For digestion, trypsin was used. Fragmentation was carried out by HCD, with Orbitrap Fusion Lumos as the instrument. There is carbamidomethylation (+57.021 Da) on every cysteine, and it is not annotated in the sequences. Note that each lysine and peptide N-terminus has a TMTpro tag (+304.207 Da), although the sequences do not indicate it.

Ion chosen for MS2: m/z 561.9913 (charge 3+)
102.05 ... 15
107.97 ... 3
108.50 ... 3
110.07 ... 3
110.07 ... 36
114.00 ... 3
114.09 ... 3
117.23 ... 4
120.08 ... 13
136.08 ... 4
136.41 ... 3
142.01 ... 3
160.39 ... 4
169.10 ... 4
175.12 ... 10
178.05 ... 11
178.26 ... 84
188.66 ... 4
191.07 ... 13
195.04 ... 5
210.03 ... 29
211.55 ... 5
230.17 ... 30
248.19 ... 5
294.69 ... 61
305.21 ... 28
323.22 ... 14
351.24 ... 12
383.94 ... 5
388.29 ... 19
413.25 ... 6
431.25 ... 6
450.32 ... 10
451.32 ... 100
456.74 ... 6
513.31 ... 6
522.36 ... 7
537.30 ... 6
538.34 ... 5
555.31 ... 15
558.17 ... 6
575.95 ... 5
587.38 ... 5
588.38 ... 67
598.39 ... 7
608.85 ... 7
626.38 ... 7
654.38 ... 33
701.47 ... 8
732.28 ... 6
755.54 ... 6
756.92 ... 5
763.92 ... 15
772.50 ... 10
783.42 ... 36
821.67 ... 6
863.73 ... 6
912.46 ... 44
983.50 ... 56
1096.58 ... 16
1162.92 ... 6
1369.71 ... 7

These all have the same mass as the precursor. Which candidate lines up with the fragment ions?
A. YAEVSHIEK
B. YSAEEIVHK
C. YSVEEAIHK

C fits best. Matched b and y ions by option: 2 for A, 6 for B and 13 for C.

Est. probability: 99%
Interpreted peaks: 451.32 y1; 588.38 y2; 294.69 y2++; 701.47 y3; 351.24 y3++; 772.50 y4; 608.85 y8++; 555.31 b2; 654.38 b3; 783.42 b4; 912.46 b5; 983.50 b6; 1096.58 b7; 537.30 b2-H2O; 626.38 a3; 102.05 imm. E; 110.07 imm. H; 136.08 imm. Y; 305.21 cleaved tag